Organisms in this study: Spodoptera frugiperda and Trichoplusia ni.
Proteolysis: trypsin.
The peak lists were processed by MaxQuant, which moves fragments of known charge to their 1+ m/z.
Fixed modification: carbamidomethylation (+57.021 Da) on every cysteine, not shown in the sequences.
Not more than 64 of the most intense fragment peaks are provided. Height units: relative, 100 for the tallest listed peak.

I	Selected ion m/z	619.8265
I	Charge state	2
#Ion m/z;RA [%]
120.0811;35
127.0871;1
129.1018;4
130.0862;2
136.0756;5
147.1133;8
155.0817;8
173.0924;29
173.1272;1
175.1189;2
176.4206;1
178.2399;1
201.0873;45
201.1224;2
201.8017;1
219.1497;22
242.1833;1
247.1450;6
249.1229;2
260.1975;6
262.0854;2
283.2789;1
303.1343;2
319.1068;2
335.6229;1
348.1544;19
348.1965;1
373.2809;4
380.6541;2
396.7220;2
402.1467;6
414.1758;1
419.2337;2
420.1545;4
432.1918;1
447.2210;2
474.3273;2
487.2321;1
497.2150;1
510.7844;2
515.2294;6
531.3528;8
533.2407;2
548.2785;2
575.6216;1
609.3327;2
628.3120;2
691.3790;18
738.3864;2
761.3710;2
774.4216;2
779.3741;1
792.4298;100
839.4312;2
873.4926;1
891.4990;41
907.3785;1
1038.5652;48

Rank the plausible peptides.
AEFVTCGTILK
Conf.: 0.99

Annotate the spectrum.
792.4298: y7, 1038.5652: y9, 201.0873: b2, 891.4990: y8, 120.0811: imm F, 173.0924: a2, 219.1497: FV-CO internal, 348.1544: b3, 691.3790: y6, 531.3528: y5, 147.1133: y1, 247.1450: FV internal, 260.1975: y2, 373.2809: y3, 420.1545: TCGT internal, 129.1018: y1-H2O, 319.1068: TCG internal, 510.7844: y9-H2O(2+), 396.7220: y7(2+), 130.0862: y1-NH3, 774.4216: y7-H2O, 201.1224: VT internal, 548.2785: b5, 474.3273: y4, 262.0854: TC internal, 447.2210: b4, 432.1918: CGTI internal, 873.4926: y8-H2O, 173.1272: VT-CO internal

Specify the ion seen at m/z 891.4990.
Peak at m/z 891.4990, assigned y8: the last 8 residues (VTCGTILK), charge 1+.

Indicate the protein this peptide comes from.
Stromal cell-derived factor 2 (LOC113492843, A0A7E5VDG0, Trichoplusia ni), residues 32 to 42.